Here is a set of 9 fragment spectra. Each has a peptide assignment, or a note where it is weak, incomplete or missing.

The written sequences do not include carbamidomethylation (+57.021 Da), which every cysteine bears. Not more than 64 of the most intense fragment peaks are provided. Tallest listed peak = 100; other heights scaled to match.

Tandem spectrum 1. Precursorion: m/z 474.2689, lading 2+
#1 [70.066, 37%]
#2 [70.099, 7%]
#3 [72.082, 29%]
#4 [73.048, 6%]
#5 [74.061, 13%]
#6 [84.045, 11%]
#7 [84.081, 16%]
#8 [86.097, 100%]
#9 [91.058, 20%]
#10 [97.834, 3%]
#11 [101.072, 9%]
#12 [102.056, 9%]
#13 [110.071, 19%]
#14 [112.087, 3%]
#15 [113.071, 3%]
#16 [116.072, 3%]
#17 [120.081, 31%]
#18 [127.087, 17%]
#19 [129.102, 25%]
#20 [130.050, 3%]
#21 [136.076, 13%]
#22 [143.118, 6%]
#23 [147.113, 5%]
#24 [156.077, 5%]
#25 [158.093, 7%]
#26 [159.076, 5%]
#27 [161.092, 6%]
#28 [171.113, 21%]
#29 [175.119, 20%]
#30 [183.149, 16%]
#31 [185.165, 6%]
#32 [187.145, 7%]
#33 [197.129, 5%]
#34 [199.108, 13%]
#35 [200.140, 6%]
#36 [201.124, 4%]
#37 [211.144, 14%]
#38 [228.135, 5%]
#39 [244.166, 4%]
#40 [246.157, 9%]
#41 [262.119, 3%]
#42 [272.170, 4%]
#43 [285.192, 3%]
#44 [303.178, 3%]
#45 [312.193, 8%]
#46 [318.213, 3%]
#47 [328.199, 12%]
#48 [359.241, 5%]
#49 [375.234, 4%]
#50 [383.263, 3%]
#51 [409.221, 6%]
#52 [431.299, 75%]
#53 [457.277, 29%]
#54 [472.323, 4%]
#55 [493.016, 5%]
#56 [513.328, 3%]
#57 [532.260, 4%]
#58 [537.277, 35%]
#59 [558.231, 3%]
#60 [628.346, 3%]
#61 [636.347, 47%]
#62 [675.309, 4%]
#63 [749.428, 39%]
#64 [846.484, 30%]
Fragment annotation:
y1: 175.119
y3: 409.221
y4: 537.277
y5: 636.347
y6: 749.428
y7: 846.484
b2: 199.108
b3: 312.193
y1-NH3: 158.093
a1: 74.061
a2: 171.113
internal-PL-CO: 183.149
internal-VQ-CO: 200.140
internal-PL: 211.144
internal-VQ: 228.135
imm. P: 70.066
imm. V: 72.082
imm. Q-NH3: 84.045
imm. L/I: 86.097
imm. Q: 101.072
imm. R-NH3: 112.087
imm. F: 120.081
Peptide candidates:
- TPLVQFSR (99%)
Calculated mass: 946.5236 Da
Backbone bonds with an ion: 6 of 7
Organism: Pseudomonas aeruginosa

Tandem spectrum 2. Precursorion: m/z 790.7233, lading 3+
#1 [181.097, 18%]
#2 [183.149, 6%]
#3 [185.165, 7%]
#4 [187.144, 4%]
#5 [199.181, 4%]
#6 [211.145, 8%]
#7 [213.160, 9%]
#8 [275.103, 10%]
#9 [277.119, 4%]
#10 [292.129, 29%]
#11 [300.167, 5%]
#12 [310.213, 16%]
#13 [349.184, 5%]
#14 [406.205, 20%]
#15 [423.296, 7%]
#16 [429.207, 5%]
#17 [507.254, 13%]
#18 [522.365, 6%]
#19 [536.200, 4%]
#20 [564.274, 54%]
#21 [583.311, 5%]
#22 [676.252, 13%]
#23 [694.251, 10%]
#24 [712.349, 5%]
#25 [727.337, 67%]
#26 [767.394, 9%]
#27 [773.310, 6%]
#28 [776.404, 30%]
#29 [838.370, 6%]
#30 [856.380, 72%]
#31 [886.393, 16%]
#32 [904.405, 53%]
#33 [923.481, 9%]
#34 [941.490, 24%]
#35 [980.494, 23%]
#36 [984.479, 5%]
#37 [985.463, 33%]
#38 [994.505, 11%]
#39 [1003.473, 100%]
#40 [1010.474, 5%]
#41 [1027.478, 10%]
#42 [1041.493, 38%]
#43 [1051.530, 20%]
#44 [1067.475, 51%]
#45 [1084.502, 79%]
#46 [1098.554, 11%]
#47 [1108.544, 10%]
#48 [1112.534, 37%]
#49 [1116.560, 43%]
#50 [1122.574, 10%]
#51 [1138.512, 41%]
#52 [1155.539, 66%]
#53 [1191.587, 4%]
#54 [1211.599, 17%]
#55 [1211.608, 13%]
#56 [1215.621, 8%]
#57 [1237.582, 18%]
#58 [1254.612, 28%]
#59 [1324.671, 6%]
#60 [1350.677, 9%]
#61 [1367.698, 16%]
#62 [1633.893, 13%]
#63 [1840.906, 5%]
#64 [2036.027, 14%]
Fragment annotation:
y3: 349.184
y4: 406.205
y5: 507.254
y6: 564.274
y7: 727.337
y8: 856.380
y9: 1027.478
y10: 1084.502
y11: 1155.539
y12: 1254.612
y13: 1367.698
b2: 292.129
b4: 536.200
b8: 904.405
b9: 1003.473
b10: 1116.560
b11: 1215.621
y8-H2O: 838.370
y10-NH3: 1067.475
y11-NH3: 1138.512
y12-NH3: 1237.582
y13-NH3: 1350.677
b2-NH3: 275.103
b6-H2O: 676.252
b7-H2O: 773.310
b8-H2O: 886.393
b9-H2O: 985.463
b10-H2O: 1098.554
internal-PL-CO: 183.149
internal-LV-CO: 185.165
internal-PL: 211.145
internal-LV: 213.160
internal-AGK[Carbamyl]: 300.167
internal-PLV: 310.213
internal-PLVI: 423.296
internal-AGK[Carbamyl]E: 429.207
internal-PLVIV: 522.365
Peptide candidates:
- YQEDGTPLVIVAGK[Carbamyl]EYGTGSSR (90%)
Calculated mass: 2369.1499 Da
Backbone bonds with an ion: 14 of 21
Organism: Pseudomonas aeruginosa

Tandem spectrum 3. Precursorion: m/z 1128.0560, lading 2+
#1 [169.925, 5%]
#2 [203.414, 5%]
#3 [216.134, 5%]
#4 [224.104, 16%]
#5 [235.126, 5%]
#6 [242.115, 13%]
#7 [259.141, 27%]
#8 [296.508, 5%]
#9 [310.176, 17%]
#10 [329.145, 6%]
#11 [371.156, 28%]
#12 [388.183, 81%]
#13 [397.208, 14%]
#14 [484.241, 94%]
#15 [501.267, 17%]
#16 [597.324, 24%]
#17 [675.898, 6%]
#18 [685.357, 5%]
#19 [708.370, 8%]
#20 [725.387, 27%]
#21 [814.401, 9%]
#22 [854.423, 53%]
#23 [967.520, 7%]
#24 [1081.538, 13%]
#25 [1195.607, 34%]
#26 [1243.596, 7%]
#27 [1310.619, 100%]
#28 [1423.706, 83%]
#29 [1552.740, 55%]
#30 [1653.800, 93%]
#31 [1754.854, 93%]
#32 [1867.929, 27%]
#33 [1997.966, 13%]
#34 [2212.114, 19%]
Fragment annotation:
y2: 310.176
y3: 397.208
y4: 484.241
y5: 597.324
y6: 725.387
y7: 854.423
y8: 967.520
y10: 1195.607
y11: 1310.619
y12: 1423.706
y13: 1552.740
y14: 1653.800
y15: 1754.854
y16: 1867.929
b2: 259.141
b3: 388.183
b4: 501.267
b2-NH3: 242.115
b3-NH3: 371.156
b6-H2O: 685.357
b7-H2O: 814.401
Peptide candidates:
- SK[Carbamyl]ELTTEIDNNIEQISSYK (90%)
Calculated mass: 2254.0965 Da
Backbone bonds with an ion: 15 of 18
Organism: Homo sapiens

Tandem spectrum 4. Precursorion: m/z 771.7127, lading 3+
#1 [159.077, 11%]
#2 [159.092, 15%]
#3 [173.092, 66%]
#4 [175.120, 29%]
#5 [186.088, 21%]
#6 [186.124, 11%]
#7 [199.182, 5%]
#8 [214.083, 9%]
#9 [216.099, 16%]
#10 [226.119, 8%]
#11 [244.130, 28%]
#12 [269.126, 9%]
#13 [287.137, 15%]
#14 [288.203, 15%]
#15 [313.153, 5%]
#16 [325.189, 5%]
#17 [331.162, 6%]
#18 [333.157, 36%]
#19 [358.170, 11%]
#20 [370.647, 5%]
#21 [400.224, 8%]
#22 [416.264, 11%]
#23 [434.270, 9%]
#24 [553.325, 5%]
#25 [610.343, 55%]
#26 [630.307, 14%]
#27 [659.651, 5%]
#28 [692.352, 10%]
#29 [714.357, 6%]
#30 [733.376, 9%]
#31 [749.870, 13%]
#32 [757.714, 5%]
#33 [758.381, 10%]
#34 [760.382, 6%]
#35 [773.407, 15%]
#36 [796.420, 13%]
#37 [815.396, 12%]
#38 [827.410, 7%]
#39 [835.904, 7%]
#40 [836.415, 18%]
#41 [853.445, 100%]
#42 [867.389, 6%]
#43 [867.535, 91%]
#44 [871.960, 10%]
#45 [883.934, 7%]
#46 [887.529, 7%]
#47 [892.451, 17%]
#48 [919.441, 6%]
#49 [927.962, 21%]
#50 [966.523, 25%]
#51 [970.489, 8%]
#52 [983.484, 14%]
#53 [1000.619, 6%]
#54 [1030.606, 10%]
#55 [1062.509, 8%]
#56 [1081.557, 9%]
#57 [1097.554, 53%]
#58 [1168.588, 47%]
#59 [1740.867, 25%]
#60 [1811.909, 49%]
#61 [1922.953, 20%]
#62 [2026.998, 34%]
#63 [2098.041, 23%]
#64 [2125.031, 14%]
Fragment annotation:
y1: 175.120
y2: 288.203
y3: 416.264
y4: 553.325
y5: 610.343
y6: 796.420
y7: 853.445
y8: 966.523
y9: 1081.557
y10: 1168.588
y14++: 835.904
y15++: 892.451
y16++: 927.962
y19+++: 714.357
b2: 173.092
b3: 244.130
b4: 331.162
y7-NH3: 836.415
y15-NH3++: 883.934
y16-NH3++: 919.441
y17-NH3++: 983.484
y19-NH3++: 1062.509
b3-H2O: 226.119
b4-H2O: 313.153
internal-AS: 159.077
internal-SQ: 216.099
internal-ASQ-H2O: 269.126
internal-ASQ: 287.137
imm. W: 159.092
Peptide candidates:
- TAASQALEDSK[Carbamyl]SDIGWGHQIR (60%)
- anything else (40%)

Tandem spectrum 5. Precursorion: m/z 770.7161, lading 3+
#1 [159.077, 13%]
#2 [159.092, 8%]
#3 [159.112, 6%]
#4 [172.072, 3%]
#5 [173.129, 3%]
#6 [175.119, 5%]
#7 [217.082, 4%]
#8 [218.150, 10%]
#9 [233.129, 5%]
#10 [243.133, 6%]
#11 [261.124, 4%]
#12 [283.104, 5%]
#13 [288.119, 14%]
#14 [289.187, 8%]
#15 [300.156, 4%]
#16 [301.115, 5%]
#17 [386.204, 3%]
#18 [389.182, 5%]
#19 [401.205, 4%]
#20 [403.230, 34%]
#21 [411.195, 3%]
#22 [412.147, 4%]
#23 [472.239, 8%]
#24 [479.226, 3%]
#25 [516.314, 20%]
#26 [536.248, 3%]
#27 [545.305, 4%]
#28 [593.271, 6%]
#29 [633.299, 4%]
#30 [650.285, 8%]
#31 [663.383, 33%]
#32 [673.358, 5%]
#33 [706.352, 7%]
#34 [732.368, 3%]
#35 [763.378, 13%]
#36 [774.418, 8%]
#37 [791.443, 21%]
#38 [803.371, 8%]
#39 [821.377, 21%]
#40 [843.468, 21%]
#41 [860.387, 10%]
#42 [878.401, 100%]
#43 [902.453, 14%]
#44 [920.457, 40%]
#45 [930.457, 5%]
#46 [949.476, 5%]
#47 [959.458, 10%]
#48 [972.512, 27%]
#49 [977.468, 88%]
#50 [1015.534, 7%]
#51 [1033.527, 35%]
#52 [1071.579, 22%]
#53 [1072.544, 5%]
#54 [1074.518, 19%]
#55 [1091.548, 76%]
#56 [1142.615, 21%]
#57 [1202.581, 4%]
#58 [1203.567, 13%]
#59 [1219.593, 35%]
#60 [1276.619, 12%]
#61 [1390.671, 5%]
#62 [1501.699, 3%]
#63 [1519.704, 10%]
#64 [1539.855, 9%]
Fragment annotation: none
Peptide candidates: no confident match

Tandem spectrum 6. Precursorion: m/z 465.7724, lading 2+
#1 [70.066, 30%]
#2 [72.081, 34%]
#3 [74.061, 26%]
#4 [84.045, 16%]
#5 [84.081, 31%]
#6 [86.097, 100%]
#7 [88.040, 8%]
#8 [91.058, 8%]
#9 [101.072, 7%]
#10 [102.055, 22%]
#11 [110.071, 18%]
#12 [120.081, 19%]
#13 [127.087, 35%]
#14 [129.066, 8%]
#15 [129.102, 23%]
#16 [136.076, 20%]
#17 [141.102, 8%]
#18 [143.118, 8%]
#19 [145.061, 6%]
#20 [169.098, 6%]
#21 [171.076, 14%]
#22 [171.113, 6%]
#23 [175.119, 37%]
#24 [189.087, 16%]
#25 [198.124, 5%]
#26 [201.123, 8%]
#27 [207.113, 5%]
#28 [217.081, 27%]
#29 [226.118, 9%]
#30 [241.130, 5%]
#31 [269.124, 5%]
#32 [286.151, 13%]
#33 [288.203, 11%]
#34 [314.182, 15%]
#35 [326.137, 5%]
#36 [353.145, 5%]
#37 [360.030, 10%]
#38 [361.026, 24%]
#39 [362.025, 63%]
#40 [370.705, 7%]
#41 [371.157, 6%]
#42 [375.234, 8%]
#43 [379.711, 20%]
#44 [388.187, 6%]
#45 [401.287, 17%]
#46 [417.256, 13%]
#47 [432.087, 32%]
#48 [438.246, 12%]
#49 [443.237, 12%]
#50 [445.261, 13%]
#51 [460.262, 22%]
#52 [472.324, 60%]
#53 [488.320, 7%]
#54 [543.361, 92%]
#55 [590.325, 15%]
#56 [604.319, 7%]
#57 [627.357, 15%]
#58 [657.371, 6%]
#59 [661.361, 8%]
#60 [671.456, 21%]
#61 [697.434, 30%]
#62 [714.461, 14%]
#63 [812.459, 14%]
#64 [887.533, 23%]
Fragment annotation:
y1: 175.119
y2: 288.203
y3: 401.287
y4: 472.324
y5: 543.361
y6: 714.461
b2: 217.081
b3: 388.187
y6-NH3: 697.434
y7-NH3: 812.459
b3-NH3: 371.157
a1: 74.061
a2: 189.087
internal-K[Carbamyl]AA: 314.182
imm. L/I: 86.097
imm. D: 88.040
Peptide candidates:
- TDK[Carbamyl]AALLR (90%)
Calculated mass: 929.5294 Da
Backbone bonds with an ion: 6 of 7
Organism: Pseudomonas aeruginosa

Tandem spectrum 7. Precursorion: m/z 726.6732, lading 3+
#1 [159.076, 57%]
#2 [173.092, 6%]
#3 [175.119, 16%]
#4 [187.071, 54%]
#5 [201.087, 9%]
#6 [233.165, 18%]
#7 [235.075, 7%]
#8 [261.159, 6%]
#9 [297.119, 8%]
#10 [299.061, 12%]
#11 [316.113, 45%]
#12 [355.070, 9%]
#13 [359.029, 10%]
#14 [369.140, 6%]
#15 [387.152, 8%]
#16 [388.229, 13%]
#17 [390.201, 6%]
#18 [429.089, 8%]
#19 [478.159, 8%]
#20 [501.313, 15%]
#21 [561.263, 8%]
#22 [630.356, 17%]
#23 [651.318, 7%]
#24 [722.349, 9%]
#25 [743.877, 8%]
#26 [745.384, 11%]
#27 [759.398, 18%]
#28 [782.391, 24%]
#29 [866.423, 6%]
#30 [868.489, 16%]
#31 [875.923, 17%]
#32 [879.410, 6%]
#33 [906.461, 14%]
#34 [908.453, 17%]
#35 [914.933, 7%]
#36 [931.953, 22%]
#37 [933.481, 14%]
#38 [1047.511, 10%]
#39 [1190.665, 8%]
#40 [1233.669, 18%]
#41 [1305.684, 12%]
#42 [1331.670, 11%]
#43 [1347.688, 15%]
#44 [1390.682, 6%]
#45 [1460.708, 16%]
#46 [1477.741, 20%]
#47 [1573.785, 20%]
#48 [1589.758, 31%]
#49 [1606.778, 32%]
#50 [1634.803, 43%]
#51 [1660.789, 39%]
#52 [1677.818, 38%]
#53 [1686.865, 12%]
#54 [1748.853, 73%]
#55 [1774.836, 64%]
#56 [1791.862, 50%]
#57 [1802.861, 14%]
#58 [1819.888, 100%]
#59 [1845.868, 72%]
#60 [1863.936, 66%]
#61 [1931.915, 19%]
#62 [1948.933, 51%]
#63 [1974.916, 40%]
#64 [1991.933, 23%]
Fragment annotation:
y1: 175.119
y4: 388.229
y5: 501.313
y6: 630.356
y7: 759.398
y8: 906.461
y10: 1233.669
y12: 1477.741
y13: 1606.778
y14: 1677.818
y15: 1791.862
y16++: 931.953
y17: 1991.933
b2: 187.071
b3: 316.113
b4: 387.152
y11-NH3: 1331.670
y12-NH3: 1460.708
y13-NH3: 1589.758
y14-NH3: 1660.789
y15-NH3: 1774.836
y16-NH3: 1845.868
y17-NH3: 1974.916
b4-H2O: 369.140
a2: 159.076
internal-AE-CO: 173.092
internal-AE: 201.087
Peptide candidates:
- DAEANAEEDRK[Carbamyl]FEELAAAR (75%)
- anything else (25%)

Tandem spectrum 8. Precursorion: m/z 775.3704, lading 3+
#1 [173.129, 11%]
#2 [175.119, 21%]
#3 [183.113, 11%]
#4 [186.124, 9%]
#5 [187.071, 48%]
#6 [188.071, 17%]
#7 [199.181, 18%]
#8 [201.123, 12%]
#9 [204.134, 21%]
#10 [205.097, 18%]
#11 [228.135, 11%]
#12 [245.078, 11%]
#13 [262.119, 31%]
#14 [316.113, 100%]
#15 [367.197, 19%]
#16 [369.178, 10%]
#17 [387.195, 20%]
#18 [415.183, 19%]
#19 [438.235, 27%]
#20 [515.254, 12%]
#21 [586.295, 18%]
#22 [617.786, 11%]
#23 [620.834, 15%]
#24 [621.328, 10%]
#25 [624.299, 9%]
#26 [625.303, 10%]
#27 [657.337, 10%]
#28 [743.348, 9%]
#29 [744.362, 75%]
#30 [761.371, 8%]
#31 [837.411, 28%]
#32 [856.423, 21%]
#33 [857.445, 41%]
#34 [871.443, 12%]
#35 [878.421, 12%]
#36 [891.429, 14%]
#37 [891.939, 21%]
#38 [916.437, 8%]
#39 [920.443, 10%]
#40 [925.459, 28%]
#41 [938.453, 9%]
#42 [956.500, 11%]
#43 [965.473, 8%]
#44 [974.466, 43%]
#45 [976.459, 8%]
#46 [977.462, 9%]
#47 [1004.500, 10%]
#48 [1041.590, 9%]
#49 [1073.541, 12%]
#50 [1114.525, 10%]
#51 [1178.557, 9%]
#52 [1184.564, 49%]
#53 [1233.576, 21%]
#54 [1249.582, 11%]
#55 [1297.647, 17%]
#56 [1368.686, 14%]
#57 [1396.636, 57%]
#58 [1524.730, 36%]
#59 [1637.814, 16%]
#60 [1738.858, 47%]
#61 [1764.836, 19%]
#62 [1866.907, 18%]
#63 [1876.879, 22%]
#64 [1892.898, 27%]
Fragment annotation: none
Peptide candidates: not identified

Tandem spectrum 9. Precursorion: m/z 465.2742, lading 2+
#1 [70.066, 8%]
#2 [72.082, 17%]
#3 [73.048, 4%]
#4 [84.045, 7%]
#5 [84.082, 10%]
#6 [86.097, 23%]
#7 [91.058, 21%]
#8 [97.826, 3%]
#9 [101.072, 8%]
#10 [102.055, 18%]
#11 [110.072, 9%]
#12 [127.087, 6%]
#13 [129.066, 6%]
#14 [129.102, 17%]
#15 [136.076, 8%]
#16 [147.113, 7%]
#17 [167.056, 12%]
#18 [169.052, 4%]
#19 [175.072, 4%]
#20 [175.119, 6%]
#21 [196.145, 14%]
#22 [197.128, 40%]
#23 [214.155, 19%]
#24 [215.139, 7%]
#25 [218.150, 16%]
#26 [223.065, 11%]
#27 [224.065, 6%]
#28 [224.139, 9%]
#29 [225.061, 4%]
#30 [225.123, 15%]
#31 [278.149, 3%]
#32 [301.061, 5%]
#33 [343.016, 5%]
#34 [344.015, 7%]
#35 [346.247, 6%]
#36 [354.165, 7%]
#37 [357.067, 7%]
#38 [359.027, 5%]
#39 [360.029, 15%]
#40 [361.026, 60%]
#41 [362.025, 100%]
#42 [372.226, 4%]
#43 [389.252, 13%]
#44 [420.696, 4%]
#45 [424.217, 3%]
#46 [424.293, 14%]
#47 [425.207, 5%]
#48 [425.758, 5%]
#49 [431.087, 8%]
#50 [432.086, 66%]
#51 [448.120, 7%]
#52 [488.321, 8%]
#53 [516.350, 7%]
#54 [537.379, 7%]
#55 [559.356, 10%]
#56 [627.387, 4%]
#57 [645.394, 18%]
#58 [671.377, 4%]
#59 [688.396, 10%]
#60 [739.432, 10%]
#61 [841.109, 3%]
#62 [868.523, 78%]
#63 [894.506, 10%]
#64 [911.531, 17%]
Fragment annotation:
y1: 147.113
y2: 218.150
y3: 389.252
y4: 488.321
y5: 559.356
y6: 688.396
y1-H2O: 129.102
y3-NH3: 372.226
y6-NH3: 671.377
b2-H2O: 224.139
b2-NH3: 225.123
b3-NH3: 354.165
b4-H2O: 424.217
b4-NH3: 425.207
a1: 101.072
a2: 214.155
imm. V: 72.082
imm. E-H2O: 84.045
imm. K-NH3: 84.082
imm. L/I: 86.097
imm. E: 102.055
Peptide candidates:
- QIEAVK[Carbamyl]AK (90%)
Calculated mass: 928.5342 Da
Backbone bonds with an ion: 6 of 7
Organism: Pseudomonas aeruginosa

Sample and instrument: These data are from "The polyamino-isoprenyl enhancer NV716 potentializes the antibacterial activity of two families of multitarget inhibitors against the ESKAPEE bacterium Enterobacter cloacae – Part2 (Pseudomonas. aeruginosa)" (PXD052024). The sample was sourced from Pseudomonas aeruginosa BWHPSA046. Protease for the digest: trypsin. Instrument | Q Exactive Plus. These are deconvoluted peaks, so an ion of higher charge, the precursor included, can appear at its 1+ m/z.